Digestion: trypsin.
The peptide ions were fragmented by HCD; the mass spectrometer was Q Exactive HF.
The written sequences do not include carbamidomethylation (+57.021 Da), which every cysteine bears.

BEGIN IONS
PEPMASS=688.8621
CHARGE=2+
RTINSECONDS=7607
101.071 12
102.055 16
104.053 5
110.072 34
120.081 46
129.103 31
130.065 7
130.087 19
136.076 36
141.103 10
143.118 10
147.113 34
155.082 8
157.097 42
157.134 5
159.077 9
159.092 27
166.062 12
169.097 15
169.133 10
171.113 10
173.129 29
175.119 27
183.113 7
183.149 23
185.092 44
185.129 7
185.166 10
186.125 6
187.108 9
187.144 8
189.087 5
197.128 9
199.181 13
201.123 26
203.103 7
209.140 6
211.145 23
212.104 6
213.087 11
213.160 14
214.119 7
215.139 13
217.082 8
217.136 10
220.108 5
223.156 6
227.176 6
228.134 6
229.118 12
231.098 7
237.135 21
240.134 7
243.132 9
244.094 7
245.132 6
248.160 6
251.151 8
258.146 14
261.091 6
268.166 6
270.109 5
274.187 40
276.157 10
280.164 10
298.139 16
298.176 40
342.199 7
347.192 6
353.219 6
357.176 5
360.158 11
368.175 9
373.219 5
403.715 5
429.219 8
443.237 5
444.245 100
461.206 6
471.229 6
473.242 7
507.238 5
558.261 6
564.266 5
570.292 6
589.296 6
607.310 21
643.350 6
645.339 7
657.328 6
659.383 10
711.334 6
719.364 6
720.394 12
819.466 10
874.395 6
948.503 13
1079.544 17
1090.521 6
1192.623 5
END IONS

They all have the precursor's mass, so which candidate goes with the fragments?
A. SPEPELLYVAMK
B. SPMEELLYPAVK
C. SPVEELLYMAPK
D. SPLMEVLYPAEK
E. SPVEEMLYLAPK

D, sequence SPLMEVLYPAEK.

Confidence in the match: 99%
Ions assigned: 102.055 (immonium E) | 104.053 (immonium M) | 129.103 (y1-H2O+) | 130.087 (y1-NH3+) | 136.076 (immonium Y) | 147.113 (y1+) | 157.097 (a2+) | 185.092 (b2+) | 258.146 (y2-H2O+) | 276.157 (y2+) | 280.164 (b3-H2O+) | 298.139 (PAE internal) | 298.176 (b3+) | 347.192 (y3+) | 360.158 (MEV internal) | 429.219 (b4+) | 444.245 (y4+) | 461.206 (YPAE internal) | 471.229 (PLME internal) | 473.242 (LMEV internal) | 558.261 (b5+) | 570.292 (PLMEV internal) | 589.296 (y5-H2O+) | 607.310 (y5+) | 645.339 (y11++) | 657.328 (b6+) | 720.394 (y6+) | 819.466 (y7+) | 948.503 (y8+) | 1079.544 (y9+) | 1192.623 (y10+)